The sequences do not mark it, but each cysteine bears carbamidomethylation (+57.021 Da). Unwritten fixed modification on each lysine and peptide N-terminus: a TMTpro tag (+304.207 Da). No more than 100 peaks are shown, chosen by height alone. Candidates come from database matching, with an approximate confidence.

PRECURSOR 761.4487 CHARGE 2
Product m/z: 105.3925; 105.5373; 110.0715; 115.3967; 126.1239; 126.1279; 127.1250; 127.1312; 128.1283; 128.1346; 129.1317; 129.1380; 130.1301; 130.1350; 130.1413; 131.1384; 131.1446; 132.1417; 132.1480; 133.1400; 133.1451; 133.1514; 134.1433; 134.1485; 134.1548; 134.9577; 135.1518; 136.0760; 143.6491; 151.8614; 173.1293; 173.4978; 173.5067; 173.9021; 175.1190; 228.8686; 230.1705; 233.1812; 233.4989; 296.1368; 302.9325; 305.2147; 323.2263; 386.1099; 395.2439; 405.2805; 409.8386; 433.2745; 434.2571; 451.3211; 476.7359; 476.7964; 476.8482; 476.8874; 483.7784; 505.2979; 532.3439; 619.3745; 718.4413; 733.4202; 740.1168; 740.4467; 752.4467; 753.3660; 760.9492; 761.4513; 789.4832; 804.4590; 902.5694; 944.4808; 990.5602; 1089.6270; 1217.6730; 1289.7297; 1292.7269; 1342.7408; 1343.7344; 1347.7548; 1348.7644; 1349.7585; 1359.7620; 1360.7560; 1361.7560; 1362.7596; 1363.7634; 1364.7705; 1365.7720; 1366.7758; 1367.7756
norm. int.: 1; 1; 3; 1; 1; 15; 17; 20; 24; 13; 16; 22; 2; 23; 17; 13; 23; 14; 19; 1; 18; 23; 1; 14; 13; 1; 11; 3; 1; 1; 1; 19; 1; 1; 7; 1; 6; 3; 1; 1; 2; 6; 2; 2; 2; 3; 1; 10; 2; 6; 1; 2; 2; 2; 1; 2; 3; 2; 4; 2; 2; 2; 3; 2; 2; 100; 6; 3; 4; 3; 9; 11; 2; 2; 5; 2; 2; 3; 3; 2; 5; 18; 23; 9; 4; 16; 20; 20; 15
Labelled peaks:
175.1190,y1 +R
733.4202,y7
804.4590,y8 +A
990.5602,y10 +SV
1089.6270,y11 +V
433.2745,b1 +Q
532.3439,b2 +V
619.3745,b3 +S
718.4413,b4 +V
789.4832,b5 +A
902.5694,b6 +L
1217.6730,b10-NH3
405.2805,a1
752.4467,precursor-H2O^2
761.4513,precursor^2
305.2147,tag ion
126.1239,reporter
126.1279,reporter
127.1250,reporter
127.1312,reporter
128.1283,reporter
128.1346,reporter
129.1317,reporter
129.1380,reporter
130.1301,reporter
130.1350,reporter
130.1413,reporter
131.1384,reporter
131.1446,reporter
132.1417,reporter
132.1480,reporter
133.1400,reporter
133.1451,reporter
133.1514,reporter
134.1433,reporter
134.1485,reporter
134.1548,reporter
135.1518,reporter
Match: QVSVALSSGTIR (prob. 99%)
Modified residues: only the fixed ones
Calculated mass: 1520.8847 Da
Explained intensity: 68%
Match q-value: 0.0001
Source protein: NudC domain-containing protein 3 (Nudcd3, Q8R1N4)
Measured neutral mass: 1520.883 Da
Order taken from the database: S7-I11

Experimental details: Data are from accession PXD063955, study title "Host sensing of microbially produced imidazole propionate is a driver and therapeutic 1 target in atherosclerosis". The sample is from Mus musculus. Digestion enzyme: trypsin. The instrument in this experiment was Orbitrap Fusion; ions were fragmented by HCD.